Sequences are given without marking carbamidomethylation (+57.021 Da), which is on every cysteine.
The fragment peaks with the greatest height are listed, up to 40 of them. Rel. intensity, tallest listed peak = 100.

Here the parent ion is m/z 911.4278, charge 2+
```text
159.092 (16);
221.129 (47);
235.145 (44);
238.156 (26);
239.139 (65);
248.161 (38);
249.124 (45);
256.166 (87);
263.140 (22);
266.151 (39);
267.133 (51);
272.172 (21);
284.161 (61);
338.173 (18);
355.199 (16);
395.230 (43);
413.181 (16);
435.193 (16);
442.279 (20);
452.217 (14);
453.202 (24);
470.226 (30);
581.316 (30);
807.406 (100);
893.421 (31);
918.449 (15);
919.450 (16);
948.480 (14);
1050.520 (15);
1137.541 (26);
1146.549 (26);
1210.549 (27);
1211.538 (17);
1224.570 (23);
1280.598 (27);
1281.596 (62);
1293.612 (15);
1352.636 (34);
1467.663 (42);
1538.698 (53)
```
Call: YVTTFN[+0.9840]M[+15.9949]DEYVGLPR
Chance of being right: 55%
Precursor neutral mass: 1820.841 Da
Peak identities:
m/z 235.145: a2
m/z 263.140: b2
m/z 272.172: y2
m/z 442.279: y4
m/z 948.480: y8
m/z 1146.549: y10-CH4SO
m/z 1210.549: y10
m/z 1293.612: y11-CH4SO

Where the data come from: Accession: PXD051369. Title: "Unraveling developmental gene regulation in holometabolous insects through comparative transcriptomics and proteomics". The material is from Bombyx mori. Conditions of this sample: material: whole animal; time: pupa, day 3 post-pupation; stage: pupa. Cleaved with trypsin. Tandem mass spectra were obtained on Orbitrap Exploris 480 by means of HCD fragmentation.